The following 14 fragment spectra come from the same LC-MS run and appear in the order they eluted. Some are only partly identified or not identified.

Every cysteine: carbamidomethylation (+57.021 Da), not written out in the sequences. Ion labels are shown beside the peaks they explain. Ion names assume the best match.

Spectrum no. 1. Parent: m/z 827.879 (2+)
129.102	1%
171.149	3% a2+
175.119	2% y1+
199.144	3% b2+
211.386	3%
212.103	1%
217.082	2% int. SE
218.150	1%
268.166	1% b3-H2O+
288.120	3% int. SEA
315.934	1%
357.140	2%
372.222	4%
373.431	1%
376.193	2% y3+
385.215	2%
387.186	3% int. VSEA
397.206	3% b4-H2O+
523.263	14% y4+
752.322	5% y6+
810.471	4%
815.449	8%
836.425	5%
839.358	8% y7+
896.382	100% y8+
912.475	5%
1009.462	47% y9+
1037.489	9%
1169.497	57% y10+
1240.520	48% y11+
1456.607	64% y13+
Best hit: VVSEACIGSNDFSNR (confidence 99%)

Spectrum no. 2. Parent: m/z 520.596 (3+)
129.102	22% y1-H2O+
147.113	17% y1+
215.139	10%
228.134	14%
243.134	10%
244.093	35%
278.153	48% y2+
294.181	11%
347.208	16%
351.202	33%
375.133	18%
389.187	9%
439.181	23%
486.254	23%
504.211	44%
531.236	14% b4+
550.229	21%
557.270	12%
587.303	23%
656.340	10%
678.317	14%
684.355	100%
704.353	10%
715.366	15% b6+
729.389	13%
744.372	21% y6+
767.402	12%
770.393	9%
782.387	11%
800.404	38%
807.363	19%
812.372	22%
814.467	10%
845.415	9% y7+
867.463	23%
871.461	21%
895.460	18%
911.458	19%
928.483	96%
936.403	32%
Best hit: VHM[+15.9949]FLATSEIHMK (confidence 90%)

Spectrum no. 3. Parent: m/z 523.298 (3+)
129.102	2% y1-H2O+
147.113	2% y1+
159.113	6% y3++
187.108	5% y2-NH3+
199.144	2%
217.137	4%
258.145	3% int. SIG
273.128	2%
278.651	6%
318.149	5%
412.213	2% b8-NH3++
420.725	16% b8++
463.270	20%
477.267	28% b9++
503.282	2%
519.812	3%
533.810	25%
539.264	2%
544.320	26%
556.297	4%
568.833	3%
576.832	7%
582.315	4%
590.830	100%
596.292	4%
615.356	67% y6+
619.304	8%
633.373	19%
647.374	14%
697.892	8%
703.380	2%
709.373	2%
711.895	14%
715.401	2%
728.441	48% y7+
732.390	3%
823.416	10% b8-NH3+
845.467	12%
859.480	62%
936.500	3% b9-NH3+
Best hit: LSDSALRPLNPSIGK (confidence 75%)

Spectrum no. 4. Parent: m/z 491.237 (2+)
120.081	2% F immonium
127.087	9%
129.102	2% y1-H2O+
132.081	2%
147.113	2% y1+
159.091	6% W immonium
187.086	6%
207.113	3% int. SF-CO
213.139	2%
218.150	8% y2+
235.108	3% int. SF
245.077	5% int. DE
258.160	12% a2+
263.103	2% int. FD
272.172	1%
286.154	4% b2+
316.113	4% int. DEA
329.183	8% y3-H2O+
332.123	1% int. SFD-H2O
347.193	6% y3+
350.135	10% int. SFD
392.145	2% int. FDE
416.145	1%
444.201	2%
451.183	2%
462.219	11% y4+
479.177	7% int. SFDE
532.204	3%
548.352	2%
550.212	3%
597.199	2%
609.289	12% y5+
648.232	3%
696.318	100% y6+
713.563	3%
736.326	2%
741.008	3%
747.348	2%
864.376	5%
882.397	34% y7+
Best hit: VWSFDEAK (confidence 99%)

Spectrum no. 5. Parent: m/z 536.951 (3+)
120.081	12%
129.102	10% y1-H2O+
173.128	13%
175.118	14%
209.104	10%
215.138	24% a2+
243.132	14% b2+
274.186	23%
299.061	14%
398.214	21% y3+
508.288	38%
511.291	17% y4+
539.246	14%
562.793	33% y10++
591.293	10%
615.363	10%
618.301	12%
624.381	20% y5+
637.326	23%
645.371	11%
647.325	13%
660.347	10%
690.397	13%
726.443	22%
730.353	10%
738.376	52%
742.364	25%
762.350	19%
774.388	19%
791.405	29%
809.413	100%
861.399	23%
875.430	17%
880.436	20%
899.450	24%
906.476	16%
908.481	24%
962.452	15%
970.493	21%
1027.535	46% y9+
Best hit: ELLEPGCSVLLHNK (confidence 90%)

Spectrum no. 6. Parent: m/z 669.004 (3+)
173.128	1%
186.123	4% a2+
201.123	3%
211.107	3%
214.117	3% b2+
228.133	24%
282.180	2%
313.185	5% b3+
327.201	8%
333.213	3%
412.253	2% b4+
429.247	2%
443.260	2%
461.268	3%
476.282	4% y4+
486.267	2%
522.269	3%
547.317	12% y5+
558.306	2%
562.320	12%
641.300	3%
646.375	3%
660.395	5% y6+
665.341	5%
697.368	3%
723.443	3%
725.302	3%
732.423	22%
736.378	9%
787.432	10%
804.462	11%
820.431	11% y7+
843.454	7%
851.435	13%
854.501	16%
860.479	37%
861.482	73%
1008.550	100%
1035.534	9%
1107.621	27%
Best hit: NVVVIGGGDTGTDCIATSLR (confidence 90%)

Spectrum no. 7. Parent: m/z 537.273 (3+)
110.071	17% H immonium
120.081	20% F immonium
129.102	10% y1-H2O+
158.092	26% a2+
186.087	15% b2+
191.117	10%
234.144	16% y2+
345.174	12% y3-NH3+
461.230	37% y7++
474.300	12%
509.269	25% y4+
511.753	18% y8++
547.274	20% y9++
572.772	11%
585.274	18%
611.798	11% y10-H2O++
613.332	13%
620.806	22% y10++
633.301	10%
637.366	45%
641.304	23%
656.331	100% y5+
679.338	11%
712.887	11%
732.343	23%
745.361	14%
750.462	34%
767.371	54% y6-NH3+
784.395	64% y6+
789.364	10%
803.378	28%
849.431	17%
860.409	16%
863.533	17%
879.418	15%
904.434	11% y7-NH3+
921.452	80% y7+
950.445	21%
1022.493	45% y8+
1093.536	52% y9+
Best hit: NALAFATHQFFQSK (confidence 99%)

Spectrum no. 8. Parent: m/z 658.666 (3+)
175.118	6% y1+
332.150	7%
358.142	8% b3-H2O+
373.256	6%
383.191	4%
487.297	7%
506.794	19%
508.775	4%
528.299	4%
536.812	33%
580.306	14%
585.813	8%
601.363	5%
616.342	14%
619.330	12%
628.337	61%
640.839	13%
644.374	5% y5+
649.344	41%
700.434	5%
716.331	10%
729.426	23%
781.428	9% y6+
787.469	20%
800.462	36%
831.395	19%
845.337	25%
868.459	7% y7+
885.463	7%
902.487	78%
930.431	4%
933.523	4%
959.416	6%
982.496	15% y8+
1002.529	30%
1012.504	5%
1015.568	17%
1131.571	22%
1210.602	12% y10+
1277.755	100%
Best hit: EVM[+15.9949]FLQDLNSHENIIR (confidence 90%)

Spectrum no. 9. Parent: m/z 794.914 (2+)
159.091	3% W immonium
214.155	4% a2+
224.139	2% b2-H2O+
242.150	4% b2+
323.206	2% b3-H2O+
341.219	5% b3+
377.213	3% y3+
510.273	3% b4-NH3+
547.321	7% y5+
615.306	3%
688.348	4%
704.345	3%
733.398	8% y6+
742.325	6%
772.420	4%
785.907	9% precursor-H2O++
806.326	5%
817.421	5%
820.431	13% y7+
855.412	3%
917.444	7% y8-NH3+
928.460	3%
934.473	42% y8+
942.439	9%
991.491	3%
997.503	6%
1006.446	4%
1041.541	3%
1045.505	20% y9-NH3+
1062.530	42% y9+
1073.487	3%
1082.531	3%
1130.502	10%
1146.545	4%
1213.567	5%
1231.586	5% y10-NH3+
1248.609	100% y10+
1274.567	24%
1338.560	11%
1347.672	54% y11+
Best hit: QLVWQNSWGITTR (confidence 99%)

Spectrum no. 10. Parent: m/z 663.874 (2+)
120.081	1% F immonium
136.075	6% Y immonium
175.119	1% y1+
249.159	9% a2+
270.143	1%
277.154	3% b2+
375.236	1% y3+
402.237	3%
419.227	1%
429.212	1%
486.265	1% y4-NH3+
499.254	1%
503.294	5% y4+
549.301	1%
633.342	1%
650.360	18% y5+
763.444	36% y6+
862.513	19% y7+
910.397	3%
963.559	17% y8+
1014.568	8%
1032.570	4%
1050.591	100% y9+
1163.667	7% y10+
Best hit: YLSTVLFQSLR (confidence 99%)

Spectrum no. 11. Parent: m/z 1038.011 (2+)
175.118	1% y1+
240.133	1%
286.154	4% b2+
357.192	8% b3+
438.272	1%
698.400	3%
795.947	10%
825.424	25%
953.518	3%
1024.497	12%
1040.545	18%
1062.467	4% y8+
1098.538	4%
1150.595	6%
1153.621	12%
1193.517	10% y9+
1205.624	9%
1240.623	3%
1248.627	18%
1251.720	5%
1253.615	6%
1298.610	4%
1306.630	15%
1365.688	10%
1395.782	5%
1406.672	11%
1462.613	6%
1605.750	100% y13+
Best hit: VWAIPTTLMQCNWLGER (confidence 90%)

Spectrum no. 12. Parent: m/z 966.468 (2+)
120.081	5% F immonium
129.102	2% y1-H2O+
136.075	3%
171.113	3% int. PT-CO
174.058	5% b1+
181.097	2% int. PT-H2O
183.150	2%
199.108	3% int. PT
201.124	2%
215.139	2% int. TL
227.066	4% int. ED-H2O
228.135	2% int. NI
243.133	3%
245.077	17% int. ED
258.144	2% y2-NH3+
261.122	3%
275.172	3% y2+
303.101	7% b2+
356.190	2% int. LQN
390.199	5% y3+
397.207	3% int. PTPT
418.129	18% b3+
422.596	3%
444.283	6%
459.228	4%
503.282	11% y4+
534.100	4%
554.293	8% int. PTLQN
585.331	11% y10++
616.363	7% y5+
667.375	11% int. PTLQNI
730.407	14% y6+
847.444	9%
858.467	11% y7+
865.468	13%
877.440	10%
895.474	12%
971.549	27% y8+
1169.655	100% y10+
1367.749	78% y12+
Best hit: [+42.0106]-MEDFPTPTLQNILDQK (confidence 99%)

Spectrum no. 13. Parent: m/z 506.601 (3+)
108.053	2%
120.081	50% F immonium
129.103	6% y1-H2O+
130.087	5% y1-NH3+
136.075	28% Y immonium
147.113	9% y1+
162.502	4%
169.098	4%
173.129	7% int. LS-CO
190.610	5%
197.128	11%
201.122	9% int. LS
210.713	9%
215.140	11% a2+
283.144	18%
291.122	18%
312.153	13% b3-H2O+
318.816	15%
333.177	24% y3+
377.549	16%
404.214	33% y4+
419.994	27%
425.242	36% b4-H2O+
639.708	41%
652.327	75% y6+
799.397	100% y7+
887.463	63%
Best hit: ELSLIYFFTAGEK (confidence 90%)

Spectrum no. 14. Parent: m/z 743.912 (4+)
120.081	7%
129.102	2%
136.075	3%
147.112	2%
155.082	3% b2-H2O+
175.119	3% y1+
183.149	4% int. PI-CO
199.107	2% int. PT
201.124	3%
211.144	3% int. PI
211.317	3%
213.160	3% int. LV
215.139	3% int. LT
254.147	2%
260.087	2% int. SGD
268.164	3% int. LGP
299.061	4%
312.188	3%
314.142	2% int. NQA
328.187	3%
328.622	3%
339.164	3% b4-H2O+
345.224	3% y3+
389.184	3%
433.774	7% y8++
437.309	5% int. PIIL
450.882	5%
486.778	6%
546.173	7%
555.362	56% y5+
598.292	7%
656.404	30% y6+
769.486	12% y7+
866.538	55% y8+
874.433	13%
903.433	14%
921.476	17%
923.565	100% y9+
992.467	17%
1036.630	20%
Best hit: ATSPTPIILLVNQASGDEELGPLTPLGLR (confidence 90%)

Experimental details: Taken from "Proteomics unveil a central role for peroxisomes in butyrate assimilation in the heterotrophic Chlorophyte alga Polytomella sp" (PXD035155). The sample was taken from Polytomella sp. SAG 198.80. The study asks which metabolic pathways let the non-photosynthetic green alga Polytomella sp. assimilate butyrate, a volatile fatty acid found in dark fermentation effluents. Cells were grown on acetate or butyrate at 1 gC/L, sampled in exponential phase and compared by label-free quantitative proteomics, with three biological replicates per carbon source. Experimental condition: strain: SAG 198.80; material: cells; medium: HBP medium with butyrate (1 gC/L); time: exponential growth phase. Proteolytic enzyme: trypsin. Which instrument? Q Exactive HF.